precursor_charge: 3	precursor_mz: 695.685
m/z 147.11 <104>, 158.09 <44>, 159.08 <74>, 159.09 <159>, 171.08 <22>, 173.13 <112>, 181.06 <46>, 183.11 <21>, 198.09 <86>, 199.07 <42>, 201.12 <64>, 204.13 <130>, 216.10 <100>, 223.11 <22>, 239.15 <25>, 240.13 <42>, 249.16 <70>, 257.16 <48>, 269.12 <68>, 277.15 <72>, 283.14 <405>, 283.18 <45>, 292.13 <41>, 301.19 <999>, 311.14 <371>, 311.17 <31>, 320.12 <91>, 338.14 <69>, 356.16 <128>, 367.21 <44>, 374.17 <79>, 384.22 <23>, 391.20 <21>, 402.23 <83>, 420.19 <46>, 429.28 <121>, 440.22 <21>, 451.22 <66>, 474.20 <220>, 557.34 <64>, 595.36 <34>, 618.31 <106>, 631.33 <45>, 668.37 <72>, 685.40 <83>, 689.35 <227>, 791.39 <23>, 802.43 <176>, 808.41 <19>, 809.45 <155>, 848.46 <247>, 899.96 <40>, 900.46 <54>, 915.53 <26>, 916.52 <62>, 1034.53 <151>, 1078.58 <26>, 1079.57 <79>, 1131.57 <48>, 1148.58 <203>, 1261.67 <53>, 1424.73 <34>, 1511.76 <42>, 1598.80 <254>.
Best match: ASQSISSYLNWYQQKPGK
Conf.: firm
PTMs: none | Theoretical neutral mass: 2084.0327 Da | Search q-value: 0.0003 | Species: Homo sapiens | Observed mass: 2084.033 Da | Residues whose order the peaks leave open: A1-S2
Identified fragments:
m/z 147.11 <104> (y1), 158.09 <44> (unassigned), 159.08 <74> (b2), 159.09 <159> (immonium W), 171.08 <22> (unassigned), 173.13 <112> (int(SI-CO)), 181.06 <46> (unassigned), 183.11 <21> (int(SI-H2O)), 198.09 <86> (int(SQ-H2O)), 199.07 <42> (unassigned), 201.12 <64> (int(SI)), 204.13 <130> (y2), 216.10 <100> (int(SQ)), 223.11 <22> (unassigned), 239.15 <25> (unassigned), 240.13 <42> (unassigned), 249.16 <70> (int(YL-CO)), 257.16 <48> (int(QK)), 269.12 <68> (b3-H2O), 277.15 <72> (int(YL)), 283.14 <405> (unassigned), 283.18 <45> (y3-H2O), 292.13 <41> (int(YQ)), 301.19 <999> (y3), 311.14 <371> (unassigned), 311.17 <31> (unassigned), 320.12 <91> (int(SSY-H2O)), 338.14 <69> (int(SSY)), 356.16 <128> (b4-H2O), 367.21 <44> (unassigned), 374.17 <79> (b4), 384.22 <23> (unassigned), 391.20 <21> (int(YLN)), 402.23 <83> (unassigned), 420.19 <46> (int(YQQ)), 429.28 <121> (y4), 440.22 <21> (unassigned), 451.22 <66> (int(ISSY)), 474.20 <220> (unassigned), 557.34 <64> (y5), 595.36 <34> (unassigned), 618.31 <106> (unassigned), 631.33 <45> (unassigned), 668.37 <72> (y6-NH3), 685.40 <83> (y6), 689.35 <227> (unassigned), 791.39 <23> (y13-NH3²⁺), 802.43 <176> (unassigned), 808.41 <19> (unassigned), 809.45 <155> (unassigned), 848.46 <247> (y7), 899.96 <40> (y15²⁺), 900.46 <54> (unassigned), 915.53 <26> (unassigned), 916.52 <62> (unassigned), 1034.53 <151> (y8), 1078.58 <26> (unassigned), 1079.57 <79> (unassigned), 1131.57 <48> (unassigned), 1148.58 <203> (y9), 1261.67 <53> (y10), 1424.73 <34> (y11), 1511.76 <42> (y12), 1598.80 <254> (y13).

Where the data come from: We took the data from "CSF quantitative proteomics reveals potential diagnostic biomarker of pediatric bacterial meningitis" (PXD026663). Organism of origin: Homo sapiens. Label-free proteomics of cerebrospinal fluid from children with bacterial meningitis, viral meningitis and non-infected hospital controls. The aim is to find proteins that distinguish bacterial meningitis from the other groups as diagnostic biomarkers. The sample: material: cerebrospinal fluid. Protease for the digest: trypsin. Acquired on Q Exactive. Processing: isotope clusters collapsed and converted to charge 1; other peaks left as measured.